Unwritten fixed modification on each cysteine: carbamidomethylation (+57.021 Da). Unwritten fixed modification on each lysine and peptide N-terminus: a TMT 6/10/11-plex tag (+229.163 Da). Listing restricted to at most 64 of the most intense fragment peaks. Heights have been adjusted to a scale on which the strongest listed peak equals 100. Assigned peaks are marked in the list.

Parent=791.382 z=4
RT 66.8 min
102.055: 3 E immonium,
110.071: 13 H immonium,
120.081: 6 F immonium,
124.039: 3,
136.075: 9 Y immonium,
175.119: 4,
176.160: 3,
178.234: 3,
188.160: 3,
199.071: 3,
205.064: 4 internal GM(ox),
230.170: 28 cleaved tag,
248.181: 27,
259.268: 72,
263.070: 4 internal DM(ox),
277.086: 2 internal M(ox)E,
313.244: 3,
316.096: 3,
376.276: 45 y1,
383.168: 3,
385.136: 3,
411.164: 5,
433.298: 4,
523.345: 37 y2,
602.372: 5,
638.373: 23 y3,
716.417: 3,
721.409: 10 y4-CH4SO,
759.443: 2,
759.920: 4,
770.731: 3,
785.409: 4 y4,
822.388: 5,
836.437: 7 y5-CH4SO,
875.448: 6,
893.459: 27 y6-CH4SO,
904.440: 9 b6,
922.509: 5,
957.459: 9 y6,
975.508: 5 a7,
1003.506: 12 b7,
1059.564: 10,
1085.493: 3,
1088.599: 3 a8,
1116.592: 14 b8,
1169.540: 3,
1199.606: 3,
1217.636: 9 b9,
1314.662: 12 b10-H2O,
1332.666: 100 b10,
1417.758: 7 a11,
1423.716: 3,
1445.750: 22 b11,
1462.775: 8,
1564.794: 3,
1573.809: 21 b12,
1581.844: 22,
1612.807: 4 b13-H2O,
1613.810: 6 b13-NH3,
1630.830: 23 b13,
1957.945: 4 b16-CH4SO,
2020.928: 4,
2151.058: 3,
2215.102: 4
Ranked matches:
1. SGEHYTVLTDIQGM(ox)EDALGDM(ox)DFK [99%]
PTMs: oxidation on M14 and oxidation on M21
Theoretical neutral mass: 3161.4939 Da
Intensity explained: 67%
Backbone bonds with an ion: 13 of 23
Organism: Bacillus subtilis
Neutral mass: 3161.499 Da
Order not shown by the fragments: S1-T6, M14-L18, G19-D20

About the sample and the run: The sample was obtained from Bacillus subtilis PY79. The sample: strain: PY79; material: mature spores; extract: high pH reversed-phase peptide fraction; fraction: 2. Digestion of the proteins employed trypsin. Instrument | Orbitrap Fusion.